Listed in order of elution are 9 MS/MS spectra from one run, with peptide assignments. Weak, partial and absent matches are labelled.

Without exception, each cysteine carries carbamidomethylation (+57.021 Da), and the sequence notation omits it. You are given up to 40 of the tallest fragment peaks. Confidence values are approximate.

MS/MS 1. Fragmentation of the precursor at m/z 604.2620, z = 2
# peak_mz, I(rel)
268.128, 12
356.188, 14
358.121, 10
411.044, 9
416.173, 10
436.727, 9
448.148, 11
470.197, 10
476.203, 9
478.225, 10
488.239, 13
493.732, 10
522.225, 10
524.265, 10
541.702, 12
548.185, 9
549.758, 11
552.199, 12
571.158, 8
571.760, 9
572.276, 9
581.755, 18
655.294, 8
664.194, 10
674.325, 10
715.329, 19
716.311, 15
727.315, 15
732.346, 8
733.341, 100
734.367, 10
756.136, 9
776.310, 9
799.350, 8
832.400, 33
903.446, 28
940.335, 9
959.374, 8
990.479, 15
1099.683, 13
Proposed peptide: GCSAVGAQN(+0.98)SQK (prob. 30%) / GCSAVGAQ(+0.98)NSQK (prob. 15%) / GCSAVGAQNSQ(+0.98)K (prob. 15%) / anything else (prob. 40%)
These differ only in where the modification sits.
Marked peaks, taking the likeliest candidate: y7 733.341, y8 832.400, y9 903.446, y7-H2O 715.329, y7-NH3 716.311, y10 990.479, b4-H2O 358.121

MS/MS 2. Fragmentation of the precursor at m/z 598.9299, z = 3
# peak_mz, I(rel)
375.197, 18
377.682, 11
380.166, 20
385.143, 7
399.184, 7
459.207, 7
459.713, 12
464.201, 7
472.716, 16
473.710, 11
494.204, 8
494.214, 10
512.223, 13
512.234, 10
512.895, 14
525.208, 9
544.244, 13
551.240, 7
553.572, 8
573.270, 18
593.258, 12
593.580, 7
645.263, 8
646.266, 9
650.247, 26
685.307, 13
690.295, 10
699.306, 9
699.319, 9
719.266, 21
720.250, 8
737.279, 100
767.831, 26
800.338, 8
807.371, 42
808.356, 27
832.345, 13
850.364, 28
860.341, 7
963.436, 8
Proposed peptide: YPHDVVN(-17.03)HLSCDEAR (prob. 55%) / anything else (prob. 45%)
Marked peaks: y6 737.279, y7 850.364, b7 808.356, y5 650.247, y13++ 767.831, y6-H2O 719.266, b3-H2O 380.166, y3 375.197, b10++ 573.270, y7-H2O 832.345, y13+++ 512.223, precursor-NH3+++ 593.258, y8++ 494.214, y12-H2O++ 690.295, y12++ 699.306, y6-NH3 720.250, b8-H2O++ 464.201

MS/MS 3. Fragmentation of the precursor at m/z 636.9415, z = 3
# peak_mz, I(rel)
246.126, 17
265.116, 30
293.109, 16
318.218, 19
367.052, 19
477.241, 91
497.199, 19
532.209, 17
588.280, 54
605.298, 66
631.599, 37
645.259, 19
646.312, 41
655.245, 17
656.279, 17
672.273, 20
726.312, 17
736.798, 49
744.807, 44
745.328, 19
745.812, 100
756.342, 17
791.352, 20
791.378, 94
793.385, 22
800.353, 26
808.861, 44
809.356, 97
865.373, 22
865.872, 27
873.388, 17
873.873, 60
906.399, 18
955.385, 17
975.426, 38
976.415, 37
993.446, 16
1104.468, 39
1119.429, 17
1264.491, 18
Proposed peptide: YEKPQCQS(-18.01)DWQCLGK (prob. 85%) / anything else (prob. 15%)
Mods: dehydration on S8
Formula: C82H121N23O26S2
Intensity explained: 42%
Marked peaks: y6 791.378, y4 477.241, y5 605.298, y5-NH3 588.280, y12++ 744.807, y13++ 808.861, b5 646.312, y8 975.426, a2 265.116, y13-NH3++ 800.353, y7 906.399, y14++ 873.388, b2 293.109

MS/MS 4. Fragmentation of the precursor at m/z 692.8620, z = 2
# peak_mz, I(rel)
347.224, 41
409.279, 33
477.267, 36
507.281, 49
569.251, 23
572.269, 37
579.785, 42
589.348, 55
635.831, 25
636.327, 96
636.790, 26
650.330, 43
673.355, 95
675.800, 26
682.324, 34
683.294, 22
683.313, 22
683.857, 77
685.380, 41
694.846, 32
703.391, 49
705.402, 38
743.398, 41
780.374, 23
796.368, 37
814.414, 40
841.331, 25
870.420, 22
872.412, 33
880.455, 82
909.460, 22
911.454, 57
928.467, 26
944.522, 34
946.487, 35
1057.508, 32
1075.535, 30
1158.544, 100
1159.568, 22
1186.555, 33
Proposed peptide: LLTENQ(-17.03)NLETVK (prob. 40%) / LLTEN(-17.03)QNLETVK (prob. 35%) / anything else (prob. 25%)
These differ only in where the modification sits.
Marked peaks, taking the likeliest candidate: y10 1158.544, y11++ 636.327, precursor-H2O++ 683.857, y8-NH3 911.454, y5 589.348, y6 703.391, y10++ 579.785, y3 347.224, y6-H2O 685.380, y7 814.414, b7 796.368, b6 682.324, y9 1057.508, y8 928.467, b8 909.460

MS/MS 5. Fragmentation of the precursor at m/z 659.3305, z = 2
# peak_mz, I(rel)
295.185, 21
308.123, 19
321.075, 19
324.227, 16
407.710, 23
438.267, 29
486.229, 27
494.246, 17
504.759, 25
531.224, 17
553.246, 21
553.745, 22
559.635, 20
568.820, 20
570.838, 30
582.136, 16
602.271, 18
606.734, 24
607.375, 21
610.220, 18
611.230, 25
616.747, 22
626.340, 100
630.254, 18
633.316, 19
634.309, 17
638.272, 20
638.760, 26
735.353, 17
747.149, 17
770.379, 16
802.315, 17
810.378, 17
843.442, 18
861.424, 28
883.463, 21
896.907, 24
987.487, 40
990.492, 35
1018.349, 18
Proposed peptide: QTVQEVIEESR (prob. 55%) / QVDLLNAEQMR selected as M+1 (prob. 10%) / anything else (prob. 35%)
Another sequence also explains some of the peaks.
Marked peaks, taking the likeliest candidate: y7 861.424, y5 633.316

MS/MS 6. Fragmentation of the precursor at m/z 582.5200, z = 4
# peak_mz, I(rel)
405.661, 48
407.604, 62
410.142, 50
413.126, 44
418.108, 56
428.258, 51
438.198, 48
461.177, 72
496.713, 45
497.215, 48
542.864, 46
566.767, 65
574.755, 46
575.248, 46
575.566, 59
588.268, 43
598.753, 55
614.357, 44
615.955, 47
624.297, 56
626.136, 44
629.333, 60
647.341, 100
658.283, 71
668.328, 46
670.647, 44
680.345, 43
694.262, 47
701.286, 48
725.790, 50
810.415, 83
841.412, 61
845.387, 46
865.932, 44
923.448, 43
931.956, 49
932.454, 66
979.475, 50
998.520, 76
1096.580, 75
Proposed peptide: WDYNEGEVTHVGVGHSGNITR (prob. 75%) / anything else (prob. 25%)
Marked peaks: y6 647.341, y16++ 810.415, y11 1096.580, y18++ M+1 932.454, y8 841.412, y6-H2O 629.333, y18++ 931.956, y17-H2O++ 865.932, y18-NH3++ 923.448

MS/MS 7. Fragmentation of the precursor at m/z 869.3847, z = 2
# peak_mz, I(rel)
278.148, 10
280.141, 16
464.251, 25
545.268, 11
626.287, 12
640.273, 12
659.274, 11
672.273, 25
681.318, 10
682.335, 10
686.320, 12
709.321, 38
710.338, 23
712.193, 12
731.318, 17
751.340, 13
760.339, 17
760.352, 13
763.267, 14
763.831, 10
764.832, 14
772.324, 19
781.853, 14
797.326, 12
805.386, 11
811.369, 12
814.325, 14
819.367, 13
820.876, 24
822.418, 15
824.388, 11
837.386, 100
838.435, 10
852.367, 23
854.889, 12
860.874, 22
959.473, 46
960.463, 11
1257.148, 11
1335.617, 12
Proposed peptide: MSGQM(+15.99)VEHLMNSVMK (prob. 50%) / anything else (prob. 50%)
Marked peaks: precursor-CH4SO++ 837.386, y8 959.473, b12-H2O++ 672.273, y4 464.251, b8-CH4SO 852.367, precursor-NH3++ 860.874, y7 822.418, y13++ 760.352, y13-H2O++ 751.340, y7-NH3 805.386, y2 278.148

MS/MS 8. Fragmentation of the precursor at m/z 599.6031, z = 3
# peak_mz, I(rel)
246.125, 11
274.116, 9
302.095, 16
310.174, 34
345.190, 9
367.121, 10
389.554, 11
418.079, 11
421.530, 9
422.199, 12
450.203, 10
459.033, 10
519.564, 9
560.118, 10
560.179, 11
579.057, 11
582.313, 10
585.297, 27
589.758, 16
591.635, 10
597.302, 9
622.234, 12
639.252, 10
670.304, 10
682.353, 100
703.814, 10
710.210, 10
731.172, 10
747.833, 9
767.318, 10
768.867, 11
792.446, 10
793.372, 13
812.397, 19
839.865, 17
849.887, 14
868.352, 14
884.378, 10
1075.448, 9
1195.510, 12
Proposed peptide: TCLLNET(-18.01)GDEPFQYK (prob. 10%) / T(-18.01)CLLNETGDEPFQYK (prob. 10%) / TCLLNETGD(-18.01)EPFQYK (prob. 5%) / TCLLNE(-18.01)TGDEPFQYK (prob. 5%) / anything else (prob. 70%)
These differ only in where the modification sits.
Marked peaks, taking the likeliest candidate: y5 682.353, y2 310.174, y4 585.297, y14-NH3++ 839.865, y10-NH3++ 589.758, y10 1195.510

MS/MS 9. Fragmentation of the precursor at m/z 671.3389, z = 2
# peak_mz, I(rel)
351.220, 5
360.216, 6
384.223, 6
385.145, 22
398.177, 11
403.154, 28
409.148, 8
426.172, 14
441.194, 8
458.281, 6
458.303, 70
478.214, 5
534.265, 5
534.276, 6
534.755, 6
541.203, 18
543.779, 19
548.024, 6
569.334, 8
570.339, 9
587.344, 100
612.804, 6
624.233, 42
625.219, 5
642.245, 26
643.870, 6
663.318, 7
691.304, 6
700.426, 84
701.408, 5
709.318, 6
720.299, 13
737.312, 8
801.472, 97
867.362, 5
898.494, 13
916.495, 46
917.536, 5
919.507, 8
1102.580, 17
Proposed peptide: (-18.01)-EQWDTIEGLIR (prob. 75%) / anything else (prob. 25%)
Marked peaks: y5 587.344, y7 801.472, y6 700.426, y4 458.303, y8 916.495, b5-H2O 624.233, int(WDT) 403.154, b5 642.245, int(WDT-H2O) 385.145, b4 541.203, y9 1102.580, b3 426.172, y8-H2O 898.494, a3 398.177, b3-NH3 409.148, b6-H2O 737.312, y5-H2O 569.334, b5-NH3 625.219

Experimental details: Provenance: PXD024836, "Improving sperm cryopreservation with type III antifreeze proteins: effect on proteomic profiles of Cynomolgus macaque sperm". The peptides come from proteins digested with trypsin. The spectra were recorded on timsTOF Pro.